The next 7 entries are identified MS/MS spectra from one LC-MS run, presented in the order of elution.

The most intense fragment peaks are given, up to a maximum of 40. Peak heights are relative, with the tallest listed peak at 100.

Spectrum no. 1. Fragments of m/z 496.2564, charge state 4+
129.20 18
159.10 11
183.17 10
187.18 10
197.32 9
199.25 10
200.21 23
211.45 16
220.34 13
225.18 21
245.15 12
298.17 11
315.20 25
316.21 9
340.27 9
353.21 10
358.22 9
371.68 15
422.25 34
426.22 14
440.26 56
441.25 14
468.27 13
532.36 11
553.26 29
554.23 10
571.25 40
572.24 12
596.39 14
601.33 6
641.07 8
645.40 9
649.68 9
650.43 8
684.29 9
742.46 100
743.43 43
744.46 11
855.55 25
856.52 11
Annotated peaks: [(225.18, "b2"), (353.21, "b3"), (422.25, "b4-H2O"), (440.26, "b4"), (441.25, "b4 M+1"), (532.36, "y4"), (553.26, "b5-H2O"), (571.25, "b5"), (572.24, "b5 M+1"), (641.07, "y11-H2O^2+"), (645.40, "y5"), (684.29, "b6"), (742.46, "y6"), (743.43, "y6 M+1"), (855.55, "y7"), (856.52, "y7 M+1")]
Peptide call: HSQSMIEDAQLPLEQKK
Probability: 0.99
Measured neutral mass: 1980.996 Da | Order taken from the database: H1-S2, E7-Q10, E14-K17

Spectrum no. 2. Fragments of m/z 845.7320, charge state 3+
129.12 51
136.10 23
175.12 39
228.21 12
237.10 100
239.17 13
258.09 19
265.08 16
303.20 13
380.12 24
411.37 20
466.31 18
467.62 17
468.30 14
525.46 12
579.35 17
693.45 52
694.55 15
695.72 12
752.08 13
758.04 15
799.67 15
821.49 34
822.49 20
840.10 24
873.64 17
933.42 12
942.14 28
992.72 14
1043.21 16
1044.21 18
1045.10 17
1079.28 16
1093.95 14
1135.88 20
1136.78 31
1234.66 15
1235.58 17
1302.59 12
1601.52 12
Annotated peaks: [(136.10, "immonium Y"), (175.12, "y1"), (237.10, "a2"), (265.08, "b2"), (303.20, "y2"), (380.12, "b3"), (411.37, "y6^2+"), (466.31, "y3"), (525.46, "y8^2+"), (579.35, "y4"), (693.45, "y5"), (694.55, "y5 M+1"), (758.04, "y19^3+"), (799.67, "y13^2+"), (821.49, "y6"), (822.49, "y6 M+1"), (840.10, "parent-H2O^3+"), (873.64, "y14^2+"), (933.42, "y15-NH3^2+ or y15-H2O^2+"), (942.14, "y15^2+"), (992.72, "y16^2+"), (1043.21, "y17^2+"), (1135.88, "y19^2+"), (1601.52, "b14")]
Peptide call: TYDATTHFETTCDDIKNIYKR
Probability: 0.90
Measured neutral mass: 2534.174 Da

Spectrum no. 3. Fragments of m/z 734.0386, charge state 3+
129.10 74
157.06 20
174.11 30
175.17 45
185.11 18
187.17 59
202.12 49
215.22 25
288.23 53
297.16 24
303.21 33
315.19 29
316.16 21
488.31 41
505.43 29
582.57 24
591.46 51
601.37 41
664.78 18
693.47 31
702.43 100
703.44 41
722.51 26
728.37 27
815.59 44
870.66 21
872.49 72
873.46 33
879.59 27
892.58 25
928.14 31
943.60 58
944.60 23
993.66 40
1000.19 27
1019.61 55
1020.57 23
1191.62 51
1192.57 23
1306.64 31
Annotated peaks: [(157.06, "y1-H2O"), (174.11, "a2"), (175.17, "y1"), (185.11, "b2-NH3"), (202.12, "b2"), (288.23, "y2"), (297.16, "b3-H2O"), (315.19, "b3"), (488.31, "y4"), (505.43, "b9^2+"), (582.57, "b11-H2O^2+"), (591.46, "b11^2+"), (601.37, "y5"), (664.78, "b12^2+"), (693.47, "b13^2+"), (702.43, "y6"), (703.44, "y6 M+1"), (722.51, "y13^2+"), (728.37, "parent-H2O^3+"), (815.59, "y7"), (870.66, "y16-H2O^2+"), (872.49, "y8"), (873.46, "y8 M+1"), (879.59, "y16^2+"), (892.58, "b17^2+"), (943.60, "y17^2+"), (1000.19, "y18^2+"), (1019.61, "y9"), (1020.57, "y9 M+1"), (1191.62, "y11"), (1192.57, "y11 M+1"), (1306.64, "y12")]
Peptide call: NSLKEANHDGDFGITLAELR
Probability: 0.99
Measured neutral mass: 2199.094 Da | Order taken from the database: N1-S2, E5-N7, G10-D11

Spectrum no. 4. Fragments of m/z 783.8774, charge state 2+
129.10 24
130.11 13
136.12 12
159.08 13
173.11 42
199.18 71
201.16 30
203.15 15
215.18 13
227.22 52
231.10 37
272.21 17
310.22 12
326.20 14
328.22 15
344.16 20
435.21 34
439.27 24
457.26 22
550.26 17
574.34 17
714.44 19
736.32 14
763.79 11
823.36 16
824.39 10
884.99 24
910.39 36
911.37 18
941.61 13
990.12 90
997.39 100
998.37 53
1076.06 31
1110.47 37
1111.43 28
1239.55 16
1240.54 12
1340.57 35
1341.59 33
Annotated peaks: [(129.10, "y1-H2O"), (159.08, "immonium W"), (199.18, "a2"), (227.22, "b2"), (310.22, "b3-H2O"), (328.22, "b3"), (435.21, "y4"), (439.27, "b4-H2O"), (457.26, "b4"), (550.26, "y5"), (736.32, "y6"), (823.36, "y7"), (824.39, "y7 M+1"), (910.39, "y8"), (911.37, "y8 M+1"), (997.39, "y9"), (998.37, "y9 M+1"), (1110.47, "y10"), (1111.43, "y10 M+1"), (1239.55, "y11"), (1240.54, "y11 M+1"), (1340.57, "y12"), (1341.59, "y12 M+1")]
Peptide call: LLTEISSSWDGCQK
Probability: 0.90
Measured neutral mass: 1565.740 Da

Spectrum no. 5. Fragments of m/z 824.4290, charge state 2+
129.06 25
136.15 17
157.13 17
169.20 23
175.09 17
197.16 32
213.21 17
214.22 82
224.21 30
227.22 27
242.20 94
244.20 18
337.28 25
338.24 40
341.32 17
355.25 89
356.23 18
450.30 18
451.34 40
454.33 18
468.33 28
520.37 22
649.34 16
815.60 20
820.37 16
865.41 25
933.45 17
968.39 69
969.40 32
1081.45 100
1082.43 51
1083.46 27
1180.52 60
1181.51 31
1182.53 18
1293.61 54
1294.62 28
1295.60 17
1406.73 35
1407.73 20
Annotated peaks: [(129.06, "y1-H2O"), (214.22, "a2"), (224.21, "b2-H2O"), (242.20, "b2"), (337.28, "b3-H2O"), (338.24, "b3-NH3"), (355.25, "b3"), (356.23, "b3 M+1"), (450.30, "b4-H2O"), (451.34, "b4-NH3"), (468.33, "b4"), (520.37, "y4"), (649.34, "y5"), (815.60, "parent-H2O^2+"), (865.41, "y7"), (968.39, "y8"), (969.40, "y8 M+1"), (1081.45, "y9"), (1082.43, "y9 M+1"), (1180.52, "y10"), (1181.51, "y10 M+1"), (1293.61, "y11"), (1294.62, "y11 M+1"), (1406.73, "y12"), (1407.73, "y12 M+1")]
Peptide call: QLILVLCSEENMQK
Probability: 0.90
Measured neutral mass: 1646.843 Da

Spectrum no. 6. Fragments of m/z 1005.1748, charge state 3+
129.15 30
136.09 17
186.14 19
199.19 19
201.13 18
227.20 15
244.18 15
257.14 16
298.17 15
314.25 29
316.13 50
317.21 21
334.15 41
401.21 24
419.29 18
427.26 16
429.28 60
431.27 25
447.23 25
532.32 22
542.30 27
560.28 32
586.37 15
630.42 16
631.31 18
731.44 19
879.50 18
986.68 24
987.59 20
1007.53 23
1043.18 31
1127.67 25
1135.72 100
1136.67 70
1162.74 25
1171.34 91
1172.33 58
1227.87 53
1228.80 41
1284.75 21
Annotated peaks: [(129.15, "y1-H2O"), (136.09, "immonium Y"), (186.14, "y2-H2O"), (316.13, "b3-H2O"), (317.21, "y3"), (334.15, "b3"), (401.21, "b8^2+"), (419.29, "a4"), (429.28, "b4-H2O"), (431.27, "y4"), (447.23, "b4"), (532.32, "a5 or y14^3+"), (542.30, "b5-H2O or y5-NH3"), (560.28, "b5"), (586.37, "y15^3+"), (630.42, "y6"), (731.44, "y7"), (986.68, "y17^2+"), (1007.53, "y9"), (1043.18, "y18^2+"), (1135.72, "y10 or y20^2+"), (1171.34, "y21^2+"), (1227.87, "y22^2+")]
Peptide call: MDSLLIAGQINTYCQNIKEFTAQNLGK
Probability: 0.90
Measured neutral mass: 3012.503 Da

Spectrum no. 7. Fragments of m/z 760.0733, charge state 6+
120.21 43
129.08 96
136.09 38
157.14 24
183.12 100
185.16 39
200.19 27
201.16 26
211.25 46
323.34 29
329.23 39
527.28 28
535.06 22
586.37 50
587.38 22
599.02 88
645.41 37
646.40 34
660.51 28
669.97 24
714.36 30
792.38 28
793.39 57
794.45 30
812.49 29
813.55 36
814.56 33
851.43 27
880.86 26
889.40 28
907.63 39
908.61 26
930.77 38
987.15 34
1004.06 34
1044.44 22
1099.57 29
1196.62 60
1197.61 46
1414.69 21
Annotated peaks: [(120.21, "immonium F"), (129.08, "y1-H2O"), (200.19, "b2"), (323.34, "y5^2+ or b6-H2O^2+"), (599.02, "y10^2+"), (645.41, "y5"), (792.38, "b7-H2O"), (793.39, "b7-NH3"), (794.45, "b7-NH3 M+1"), (889.40, "y7"), (1004.06, "y26^3+"), (1044.44, "b10-NH3"), (1099.57, "y9"), (1196.62, "y10"), (1197.61, "y10 M+1"), (1414.69, "y12")]
Peptide call: QANLVHFPPGFQPIPCKPLFFDLALNHVAFPPLEDKLEQK
Probability: 0.90
Measured neutral mass: 4554.396 Da

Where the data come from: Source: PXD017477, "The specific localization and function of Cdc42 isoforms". The sample derives from Homo sapiens. The sample: strain: HEK; material: cell lysate; extract: GFP-Trap immunoprecipitation, on-bead trypsin/LysC digest; time: 2 days after transfection. Digested with trypsin. Instrument: Orbitrap Fusion; fragmentation: HCD. Fragment tolerance: 0.5 m/z.